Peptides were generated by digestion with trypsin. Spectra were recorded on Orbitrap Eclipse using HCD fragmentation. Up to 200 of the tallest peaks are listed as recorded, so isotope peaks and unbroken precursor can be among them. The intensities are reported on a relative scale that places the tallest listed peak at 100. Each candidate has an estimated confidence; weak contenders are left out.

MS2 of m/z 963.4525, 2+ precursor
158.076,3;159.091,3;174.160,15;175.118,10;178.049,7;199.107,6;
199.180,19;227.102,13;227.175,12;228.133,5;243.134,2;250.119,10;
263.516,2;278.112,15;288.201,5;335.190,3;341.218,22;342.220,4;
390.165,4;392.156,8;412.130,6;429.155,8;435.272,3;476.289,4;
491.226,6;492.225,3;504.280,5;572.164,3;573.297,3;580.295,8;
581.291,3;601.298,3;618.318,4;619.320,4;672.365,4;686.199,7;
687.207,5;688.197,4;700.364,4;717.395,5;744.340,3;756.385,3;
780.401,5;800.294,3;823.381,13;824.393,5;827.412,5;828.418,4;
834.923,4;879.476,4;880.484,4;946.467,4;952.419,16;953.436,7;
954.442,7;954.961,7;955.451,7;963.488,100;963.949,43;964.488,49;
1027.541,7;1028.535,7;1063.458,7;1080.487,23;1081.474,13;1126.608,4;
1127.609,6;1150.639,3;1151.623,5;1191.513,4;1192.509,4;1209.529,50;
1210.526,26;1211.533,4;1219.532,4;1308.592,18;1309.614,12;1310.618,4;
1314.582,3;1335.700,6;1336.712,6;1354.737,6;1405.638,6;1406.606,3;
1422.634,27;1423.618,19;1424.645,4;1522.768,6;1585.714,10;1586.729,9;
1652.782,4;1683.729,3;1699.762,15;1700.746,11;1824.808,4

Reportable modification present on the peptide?
Yes. To be listed: carbamidomethylation on C10.

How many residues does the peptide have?
15 residues long.

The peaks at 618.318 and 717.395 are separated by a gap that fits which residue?
The match is valine (V): gap 99.077, residue mass 99.068.

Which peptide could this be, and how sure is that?
- IINYNVEQEC(cam)NNFLR (fairly confident, 90%)

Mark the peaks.
175.118  y1
199.180  a2
227.175  b2
228.133  IN internal
250.119  NY-CO internal
278.112  NY internal
288.201  y2
341.218  b3
342.220  b3 13C
392.156  NYN internal
435.272  y3
491.226  NYNV internal
492.225  NYNV internal 13C
504.280  b4
601.298  b5-NH3
618.318  b5
700.364  b6-NH3
717.395  b6
823.381  y6
952.419  y7
954.442  precursor-H2O^2
954.961  precursor-NH3^2
1063.458  y8-NH3
1080.487  y8
1191.513  y9-H2O
1192.509  y9-H2O 13C
1209.529  y9
1210.526  y9 13C
1211.533  y9 13C2
1308.592  y10
1405.638  y11-NH3
1422.634  y11
1585.714  y12
1586.729  y12 13C
1699.762  y13

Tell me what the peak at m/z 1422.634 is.
m/z 1422.634 is y11: the last 11 residues (NVEQECNNFLR), charge 1+.